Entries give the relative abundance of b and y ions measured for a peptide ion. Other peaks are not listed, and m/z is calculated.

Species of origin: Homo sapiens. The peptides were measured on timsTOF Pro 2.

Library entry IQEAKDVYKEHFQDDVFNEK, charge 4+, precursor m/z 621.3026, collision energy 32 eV
276.155	89	y2
390.198	43	y3
442.230	64	b4
537.267	78	y4
570.325	40	b5
636.335	21	y5
671.344	65	b11^2
685.352	42	b6
704.312	72	y11^2
751.362	54	y6
768.360	73	y12^2
784.420	21	b7
849.892	53	y13^2
866.389	63	y7
866.420	30	b14^2
899.426	41	y14^2
947.483	31	b8
956.939	69	y15^2
973.468	100	b16^2
994.448	28	y8
1056.505	81	y17^2
1141.516	20	y9
1278.575	25	y10

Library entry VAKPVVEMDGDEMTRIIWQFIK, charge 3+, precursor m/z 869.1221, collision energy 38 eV
299.208	85	b3
396.261	48	b4
495.329	56	b5
535.324	60	y4
571.282	55	b11^2
594.397	44	b6
721.403	69	y5
723.440	40	b7
732.905	43	y11^2
941.963	77	y15^2
969.507	38	b9
1006.484	94	y16^2
1036.021	58	b18^2
1056.019	47	y17^2
1105.553	60	y18^2
1141.556	54	b11
1154.079	100	y19^2
1173.585	52	b20^2
1218.127	92	y20^2
1270.598	25	b12

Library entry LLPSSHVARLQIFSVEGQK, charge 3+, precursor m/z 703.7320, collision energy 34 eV
332.193	47	y3
461.235	5	y4
647.336	24	y6
688.388	34	y12^2
734.420	43	b7
737.922	42	y13^2
806.452	100	y14^2
893.484	62	y16^2
942.010	91	y17^2
1035.547	51	y9

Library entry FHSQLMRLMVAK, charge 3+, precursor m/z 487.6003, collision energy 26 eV
285.135	42	b2
317.218	20	y3
372.167	10	b3
424.746	6	y7^2
448.259	8	y4
450.729	16	b7^2
500.225	11	b4
507.271	32	b8^2
545.317	22	y9^2
561.343	12	y5
572.791	15	b9^2
588.833	100	y10^2
613.309	21	b5
622.326	11	b10^2
657.363	17	y11^2
657.844	16	b11^2
717.444	10	y6
848.484	7	y7
900.451	5	b7
961.569	12	y8
1013.535	5	b8
1144.575	5	b9
1176.659	6	y10

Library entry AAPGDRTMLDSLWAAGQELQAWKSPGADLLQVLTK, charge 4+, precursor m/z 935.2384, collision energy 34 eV
558.261	73	b11^2
577.843	66	y11^2
614.803	47	b12^2
685.406	100	y13^2
701.456	86	y6
707.843	62	b13^2
743.361	72	b14^2
778.880	20	b15^2
807.391	5	b16^2
813.964	41	y15^2
871.420	66	b17^2
877.994	72	y16^2
929.567	40	y8
935.941	51	b18^2
992.483	70	b19^2
999.057	82	y18^2
1056.513	27	b20^2
1057.625	43	y10
1063.086	46	y19^2
1091.597	64	y20^2
1092.031	52	b21^2
1115.515	51	b11
1127.115	35	y21^2
1154.678	54	y11
1162.634	48	y22^2
1228.599	14	b12
1241.710	39	y12
1255.674	62	y23^2
1292.634	5	b24^2
1312.216	64	y24^2

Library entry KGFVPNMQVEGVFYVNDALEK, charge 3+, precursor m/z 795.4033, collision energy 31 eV
276.155	34	y2
389.239	21	y3
432.261	20	b4
451.731	35	b8^2
460.277	39	y4
476.243	49	y8^2
501.266	58	b9^2
549.777	98	y9^2
565.787	45	b10^2
575.304	29	y5
594.298	92	b11^2
599.311	43	y10^2
627.822	61	y11^2
643.356	17	b6
643.832	100	b12^2
689.346	69	y6
692.343	38	y12^2
717.366	52	b13^2
774.397	29	b7
788.415	73	y7
798.898	67	b14^2
805.907	20	y14^2
848.432	24	b15^2
871.427	22	y15^2
902.455	22	b8
905.453	10	b16^2
951.478	59	y8
962.967	24	b17^2
976.975	38	y17^2
1001.524	30	b9
1055.027	16	b19^2
1098.547	60	y9
1119.549	35	b20^2
1130.566	17	b10
1187.588	43	b11
1197.615	23	y10
1254.636	21	y11
1286.656	30	b12
1383.679	13	y12
1433.725	29	b13
1482.747	20	y13

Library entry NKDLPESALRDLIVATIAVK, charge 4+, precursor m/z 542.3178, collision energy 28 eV
243.145	36	b2
284.658	27	b5^2
317.218	39	y3
349.179	24	b6^2
358.172	19	b3
430.302	42	y4
471.256	21	b4
531.350	18	y5
602.387	42	y6
620.320	37	b11^2
656.422	59	y12^2
676.862	71	b12^2
691.940	25	y13^2
697.352	26	b6
701.456	47	y7
733.404	100	b13^2
735.456	40	y14^2
782.938	24	b14^2
799.977	41	y15^2
814.540	25	y8
855.421	22	b8
868.981	28	b16^2

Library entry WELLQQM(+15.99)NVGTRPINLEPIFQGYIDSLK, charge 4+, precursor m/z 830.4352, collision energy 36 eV
316.129	19	b2
347.229	23	y3
429.213	24	b3
462.245	30	y8^2
462.256	26	y4
535.779	23	y9^2
542.297	17	b4
575.340	20	y5
640.848	100	y11^2
670.356	23	b5
738.403	15	y6
761.911	25	y13^2
795.425	34	y7
798.414	6	b6
841.938	20	b14^2
875.475	13	y15^2
898.959	44	b15^2
923.483	18	y8
945.450	16	b7
955.501	15	b16^2
1020.023	10	b17^2
1059.493	14	b8
1068.549	21	b18^2
1070.552	34	y9
1081.086	26	y19^2
1125.091	9	b19^2
1130.620	10	y20^2
1158.561	7	b9
1183.636	10	y10
1198.625	11	b20^2
1280.688	11	y11
1472.731	16	b12
1502.302	2	y26^2
1682.868	12	b14